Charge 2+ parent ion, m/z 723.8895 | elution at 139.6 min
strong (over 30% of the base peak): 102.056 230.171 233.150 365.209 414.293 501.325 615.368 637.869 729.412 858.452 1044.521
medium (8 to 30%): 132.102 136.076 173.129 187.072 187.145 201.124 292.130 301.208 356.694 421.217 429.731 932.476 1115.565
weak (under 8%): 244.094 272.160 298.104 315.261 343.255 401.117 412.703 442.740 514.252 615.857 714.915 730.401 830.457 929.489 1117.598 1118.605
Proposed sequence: [TMT6plex]-AISNNEADAVTL
Estimated confidence: firm, 99%
Modifications: a TMT 6/10/11-plex tag on the N-terminus | Chemical formula: C58[13C]4H104N15[15N]O23 | Precursor error: +5.5 ppm | Bonds covered: 11 of 11 | Species: Bos taurus | Peptide ends: one end was not made by the enzyme
Annotated peaks: 102.056 imm. E | 132.102 y1 | 173.129 int IS-CO | 187.072 int AD | 201.124 int IS | 230.171 tag ion | 233.150 y2 | 244.094 int NE | 272.160 int AVT | 301.208 b1 | 414.293 b2 | 501.325 b3 | 615.368 b4 | 729.412 b5 | 830.457 a6 | 858.452 b6 | 929.489 b7 | 1044.521 b8 | 1115.565 b9

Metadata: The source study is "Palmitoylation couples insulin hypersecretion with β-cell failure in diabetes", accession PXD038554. The origin of the sample is Mus musculus. Islet lysates blocked with MMTS, palmitoylated proteins captured on thiopropyl-sepharose with hydroxylamine cleavage (acyl-RAC), trypsin digested, TMT10plex labelled, nano-LC-MS/MS on Q Exactive HF. Recorded for this sample: material: pancreatic islets; extract: acyl-RAC palmitoylated protein enrichment. Proteins were cut into peptides with trypsin. Spectra were acquired on Q Exactive HF.